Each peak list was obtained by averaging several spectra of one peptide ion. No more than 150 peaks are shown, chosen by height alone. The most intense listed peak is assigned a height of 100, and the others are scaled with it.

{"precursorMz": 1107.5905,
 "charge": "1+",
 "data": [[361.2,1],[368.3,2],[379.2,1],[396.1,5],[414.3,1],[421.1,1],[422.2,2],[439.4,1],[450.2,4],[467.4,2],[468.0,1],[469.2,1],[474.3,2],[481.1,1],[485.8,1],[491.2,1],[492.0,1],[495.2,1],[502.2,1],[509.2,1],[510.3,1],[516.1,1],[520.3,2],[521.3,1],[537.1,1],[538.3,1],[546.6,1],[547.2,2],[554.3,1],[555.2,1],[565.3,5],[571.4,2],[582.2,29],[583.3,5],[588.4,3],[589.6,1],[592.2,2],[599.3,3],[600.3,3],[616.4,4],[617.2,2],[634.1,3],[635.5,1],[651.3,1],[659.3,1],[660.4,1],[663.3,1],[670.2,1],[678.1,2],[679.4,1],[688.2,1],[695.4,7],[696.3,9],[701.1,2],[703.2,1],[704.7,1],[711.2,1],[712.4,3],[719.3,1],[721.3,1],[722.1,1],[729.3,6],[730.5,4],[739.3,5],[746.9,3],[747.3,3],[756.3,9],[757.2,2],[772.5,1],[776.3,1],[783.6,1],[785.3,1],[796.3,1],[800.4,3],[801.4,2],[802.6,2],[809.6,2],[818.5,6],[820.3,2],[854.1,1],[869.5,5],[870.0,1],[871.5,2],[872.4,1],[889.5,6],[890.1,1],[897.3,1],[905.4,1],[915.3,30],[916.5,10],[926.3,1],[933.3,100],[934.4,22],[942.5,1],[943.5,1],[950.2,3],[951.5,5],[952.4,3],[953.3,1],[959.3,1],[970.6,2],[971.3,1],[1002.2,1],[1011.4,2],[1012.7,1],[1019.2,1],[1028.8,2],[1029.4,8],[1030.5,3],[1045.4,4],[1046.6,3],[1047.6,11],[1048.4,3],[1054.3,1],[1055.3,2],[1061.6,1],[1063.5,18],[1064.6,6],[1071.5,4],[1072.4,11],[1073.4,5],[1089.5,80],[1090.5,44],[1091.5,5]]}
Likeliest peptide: HTIPANIADR (99%)
Modifications: none; Monoisotopic mass: 1106.5833 Da; Bonds covered: 2 of 9; From protein: Acetyl-coenzyme A synthetase (acs, P27550); Location: 7-16
Interpreted peaks: 756.3 [y7], 933.3 [b9], 915.3 [b9-H2O], 1089.5 [prec-H2O], 757.2 [y7 iso1], 934.4 [b9 iso1]

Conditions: Sample source (organism): Escherichia coli. Fragmentation | CID. Fragment m/z values are accurate only to about 0.5.